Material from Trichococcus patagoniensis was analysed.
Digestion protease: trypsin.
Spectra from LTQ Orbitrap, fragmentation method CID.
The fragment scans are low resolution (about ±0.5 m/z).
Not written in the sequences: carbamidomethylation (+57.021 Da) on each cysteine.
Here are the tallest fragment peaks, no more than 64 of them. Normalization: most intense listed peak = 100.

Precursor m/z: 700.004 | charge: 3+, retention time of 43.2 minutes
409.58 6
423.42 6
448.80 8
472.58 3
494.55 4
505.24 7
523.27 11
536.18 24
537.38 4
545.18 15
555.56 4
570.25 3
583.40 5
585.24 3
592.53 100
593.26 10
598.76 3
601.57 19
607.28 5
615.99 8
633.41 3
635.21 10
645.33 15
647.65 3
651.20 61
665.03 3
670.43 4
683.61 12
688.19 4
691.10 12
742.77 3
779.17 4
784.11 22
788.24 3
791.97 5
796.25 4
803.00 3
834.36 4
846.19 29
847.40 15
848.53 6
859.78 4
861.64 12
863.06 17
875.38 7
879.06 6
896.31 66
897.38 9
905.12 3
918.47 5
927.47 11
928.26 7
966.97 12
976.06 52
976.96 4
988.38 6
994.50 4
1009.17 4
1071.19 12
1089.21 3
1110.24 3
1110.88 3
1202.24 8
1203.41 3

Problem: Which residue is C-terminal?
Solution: The residue is arginine (R).

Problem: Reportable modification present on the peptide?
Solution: No, nothing to report.

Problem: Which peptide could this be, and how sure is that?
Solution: HYSESAEAITLPEFFSNR
Estimated confidence: 0.99

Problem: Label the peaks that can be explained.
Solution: {"523.27": "y4+", "670.43": "y5+", "896.31": "y7+", "448.80": "y7++", "875.38": "b8+", "988.38": "b9+", "545.18": "b10++", "1202.24": "b11+", "601.57": "b11++", "788.24": "b14++", "861.64": "b15++", "536.18": "b10-H2O++", "592.53": "b11-H2O++", "897.38": "y7+ isotope", "1203.41": "b11+ isotope"}

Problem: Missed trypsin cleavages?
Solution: Missed sites: 0.